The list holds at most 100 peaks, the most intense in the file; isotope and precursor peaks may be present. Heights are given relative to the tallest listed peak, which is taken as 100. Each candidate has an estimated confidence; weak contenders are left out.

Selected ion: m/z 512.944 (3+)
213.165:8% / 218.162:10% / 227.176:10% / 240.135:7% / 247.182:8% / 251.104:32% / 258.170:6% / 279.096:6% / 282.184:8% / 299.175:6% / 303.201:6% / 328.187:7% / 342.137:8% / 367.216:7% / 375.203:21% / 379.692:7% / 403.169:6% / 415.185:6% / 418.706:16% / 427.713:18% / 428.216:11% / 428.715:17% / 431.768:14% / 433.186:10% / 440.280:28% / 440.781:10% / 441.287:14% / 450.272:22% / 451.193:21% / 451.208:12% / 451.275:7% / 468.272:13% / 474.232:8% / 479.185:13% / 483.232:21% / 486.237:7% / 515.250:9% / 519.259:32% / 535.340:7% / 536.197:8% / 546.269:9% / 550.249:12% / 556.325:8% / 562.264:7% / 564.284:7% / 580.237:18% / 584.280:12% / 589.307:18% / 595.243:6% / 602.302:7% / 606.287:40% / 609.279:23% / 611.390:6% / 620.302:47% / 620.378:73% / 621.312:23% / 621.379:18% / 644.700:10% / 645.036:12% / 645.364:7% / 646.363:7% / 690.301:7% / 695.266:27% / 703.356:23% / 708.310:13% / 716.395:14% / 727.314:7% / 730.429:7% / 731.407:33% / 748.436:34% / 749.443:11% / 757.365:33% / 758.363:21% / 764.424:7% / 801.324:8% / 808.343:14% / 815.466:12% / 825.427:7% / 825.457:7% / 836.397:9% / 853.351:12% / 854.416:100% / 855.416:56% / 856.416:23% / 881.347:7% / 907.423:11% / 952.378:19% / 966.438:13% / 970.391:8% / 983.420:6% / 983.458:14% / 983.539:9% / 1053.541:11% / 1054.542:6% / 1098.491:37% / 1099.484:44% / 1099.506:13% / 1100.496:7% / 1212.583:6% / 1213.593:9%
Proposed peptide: LLVIDEPHTDWAK (prob. 0.99)
Modifications: none; Elemental formula: C71H109N17O21; Calculated mass: 1535.7984 Da; Explained intensity: 37%; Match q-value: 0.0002; From protein: Synapsin-1 (SYN1, P17600); Neutral mass: 1535.810 Da
Fragment annotation: b2 at 227.176, int(VID) at 328.187, y7-H2O 2+ at 418.706, y7 2+ at 427.713, y7 2+ 13C at 428.216, int(PHTD) at 451.193, int(DEPH) at 479.185, y8-H2O 2+ at 483.232, y4 at 519.259, y5-H2O at 602.302, y10 2+ at 606.287, y5 at 620.302, y12-H2O 2+ at 703.356, int(PHTDWA) at 708.310, y6 at 757.365, y6 13C at 758.363, y7-H2O at 836.397, y7 at 854.416, y7 13C at 855.416, y7 13C2 at 856.416, y8-NH3 at 966.438, y8 at 983.458, y9 at 1098.491

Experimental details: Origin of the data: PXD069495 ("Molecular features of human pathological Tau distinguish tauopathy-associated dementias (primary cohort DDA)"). Taxon: Homo sapiens. Recorded for this sample: material: cerebral cortex; clinical group: Alzheimer disease; extract: sarkosyl-insoluble fraction. The digesting enzyme was trypsin. The instrument was timsTOF Pro.